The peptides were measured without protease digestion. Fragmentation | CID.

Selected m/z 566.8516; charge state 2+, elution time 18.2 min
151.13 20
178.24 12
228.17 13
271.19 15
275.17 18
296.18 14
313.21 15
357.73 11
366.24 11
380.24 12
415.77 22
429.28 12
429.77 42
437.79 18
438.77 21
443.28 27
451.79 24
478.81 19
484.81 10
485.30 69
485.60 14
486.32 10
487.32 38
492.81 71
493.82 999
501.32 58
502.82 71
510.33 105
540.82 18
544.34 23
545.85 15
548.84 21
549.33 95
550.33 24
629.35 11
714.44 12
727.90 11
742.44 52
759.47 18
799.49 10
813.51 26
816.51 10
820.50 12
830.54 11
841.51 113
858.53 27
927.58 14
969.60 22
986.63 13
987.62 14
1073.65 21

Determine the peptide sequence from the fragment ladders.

The precursor's neutral mass is 1131.689 Da, given m/z 566.8516 and charge 2+.

y series, reading in from the C-terminus, initial value water plus a proton (19.018):
y2 275.17: +256.15 = a mass that would fit K + Q
y4 487.32: +212.15 = a mass that would fit L/I + V
y5 544.34: +57.02 = G
y7 820.50: +276.16 = a mass that would fit L/I + Y
MH+ exceeds the last y ion by 312.20, corresponding to possibly R + R

The b series is read from the N-terminus and starts from a proton (1.007):
b2 313.21: +312.20 = possibly R + R
b 759.47: +446.26 = residues not identified by this step
b 858.53: +99.06 = V
b 986.63: +128.10 = K
Whole peptide (MH+, less water) minus the last b ion: 128.06 = Q

The complement of y 487.32 lies 113.09 from b 759.47: L/I

These steps get as far as [312.20][276.16]GLVKQ, leaving the gaps open. L = Leu or Ile.

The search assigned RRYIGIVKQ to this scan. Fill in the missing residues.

RR accounts for the 312.20 gap (calc. 312.202).
YI accounts for the 276.16 gap (calc. 276.147).
Calculated mass 1131.688 Da; observed 1131.689 Da.

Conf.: 99%
What each peak is:
ion	m/z
y2	275.17
y4	487.32
y5	544.34
y7	820.50
b2	313.21
b6	759.47
b6^2	380.24
b7	858.53
b7^2	429.77
b8	986.63
b8^2	493.82
b2-NH3	296.18
b5-NH3	629.35
b6-NH3	742.44
b7-NH3	841.51
b8-NH3	969.60
b8-H2O^2	484.81
b8-NH3^2	485.30
a7	830.54
int(VK)	228.17
b8 isotope	987.62